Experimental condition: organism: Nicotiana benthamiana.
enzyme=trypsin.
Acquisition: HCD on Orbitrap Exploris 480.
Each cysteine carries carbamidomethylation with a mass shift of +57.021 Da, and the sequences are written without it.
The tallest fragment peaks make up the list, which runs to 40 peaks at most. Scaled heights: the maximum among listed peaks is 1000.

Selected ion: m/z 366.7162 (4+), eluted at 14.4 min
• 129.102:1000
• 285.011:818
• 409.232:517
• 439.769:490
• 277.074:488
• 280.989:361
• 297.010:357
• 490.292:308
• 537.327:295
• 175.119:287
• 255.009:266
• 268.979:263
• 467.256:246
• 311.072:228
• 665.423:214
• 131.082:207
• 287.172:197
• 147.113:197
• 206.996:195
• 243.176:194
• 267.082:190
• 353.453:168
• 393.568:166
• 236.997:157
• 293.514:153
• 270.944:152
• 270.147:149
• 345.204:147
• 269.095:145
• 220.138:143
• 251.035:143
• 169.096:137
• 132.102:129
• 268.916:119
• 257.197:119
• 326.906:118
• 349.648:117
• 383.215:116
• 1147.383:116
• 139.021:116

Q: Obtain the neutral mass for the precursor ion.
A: 1462.836 Da, the result of (m/z minus 1.00728) times 4.

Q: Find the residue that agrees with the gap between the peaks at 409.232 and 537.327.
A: The step is 128.095; lysine (K) has residue mass 128.095 and matches it.

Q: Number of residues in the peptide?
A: 14 residues.

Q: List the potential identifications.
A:
  KSAPTTGGVKKPHR (99%)

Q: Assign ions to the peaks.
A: 175.12 is y1 | 270.15 is b3-17 | 287.17 is b3 | 293.51 is y8(3+) | 409.23 is y3 | 439.77 is y8(2+) | 467.26 is b5-18 | 490.29 is y9(2+) | 537.33 is y4 | 665.42 is y5

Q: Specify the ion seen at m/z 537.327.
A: Identity of m/z 537.327: y4 - the last 4 residues (KPHR), charge 1+.